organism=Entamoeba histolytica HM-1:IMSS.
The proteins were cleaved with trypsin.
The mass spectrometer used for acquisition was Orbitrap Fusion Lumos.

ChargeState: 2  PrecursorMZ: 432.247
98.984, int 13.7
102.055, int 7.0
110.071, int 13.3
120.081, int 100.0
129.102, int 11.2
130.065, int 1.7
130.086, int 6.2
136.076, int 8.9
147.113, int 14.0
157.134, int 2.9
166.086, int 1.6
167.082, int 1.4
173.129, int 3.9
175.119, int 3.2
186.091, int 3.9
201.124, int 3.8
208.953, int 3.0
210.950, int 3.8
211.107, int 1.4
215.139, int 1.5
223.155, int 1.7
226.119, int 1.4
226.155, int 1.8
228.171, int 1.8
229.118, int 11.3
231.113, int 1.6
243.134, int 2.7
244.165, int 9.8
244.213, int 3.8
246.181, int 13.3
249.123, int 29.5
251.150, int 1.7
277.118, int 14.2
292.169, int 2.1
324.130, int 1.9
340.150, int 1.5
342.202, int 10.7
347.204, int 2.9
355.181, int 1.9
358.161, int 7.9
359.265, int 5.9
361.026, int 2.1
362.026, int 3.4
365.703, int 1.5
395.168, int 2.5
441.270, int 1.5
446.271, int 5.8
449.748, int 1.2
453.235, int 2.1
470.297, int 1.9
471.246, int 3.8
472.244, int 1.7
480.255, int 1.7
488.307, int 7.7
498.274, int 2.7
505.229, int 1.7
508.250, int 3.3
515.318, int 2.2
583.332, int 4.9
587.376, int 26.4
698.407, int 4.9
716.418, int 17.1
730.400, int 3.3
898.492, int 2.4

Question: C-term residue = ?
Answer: Lysine [K].

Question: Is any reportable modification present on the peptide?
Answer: No modification to report.

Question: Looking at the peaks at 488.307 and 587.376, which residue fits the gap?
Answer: Taking the difference yields 99.069, in agreement with valine (V), residue mass 99.068.

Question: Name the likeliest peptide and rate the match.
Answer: FEVEIVK
Reliability: very strong

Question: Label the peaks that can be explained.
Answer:
  120.081 immonium F
  249.123 a2+
  587.376 y5+
  716.418 y6+
  277.118 b2+
  147.113 y1+
  246.181 y2+
  229.118 int EV
  129.102 y1-H2O+
  342.202 int VEI
  358.161 int EVE
  488.307 y4+
  102.055 immonium E
  130.086 y1-NH3+
  359.265 y3+
  698.407 y6-H2O+
  201.124 int EV-CO
  471.246 int EVEI
  243.134 int EI
  470.297 y4-H2O+
  228.171 y2-H2O+
  505.229 b4+
  441.270 int VEIV
  215.139 int EI-CO
  340.150 int EVE-H2O
  211.107 int EV-H2O

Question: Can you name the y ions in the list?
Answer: y1, y2, y3, y4, y5 and y6.

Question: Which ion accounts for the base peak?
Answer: The peak at m/z 120.081 is assigned to immonium F, which represents the immonium ion of phenylalanine.

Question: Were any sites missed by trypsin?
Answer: None.

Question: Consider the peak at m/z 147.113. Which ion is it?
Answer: m/z 147.113 is assigned as y1+, that is, the last residue (K), charge 1+.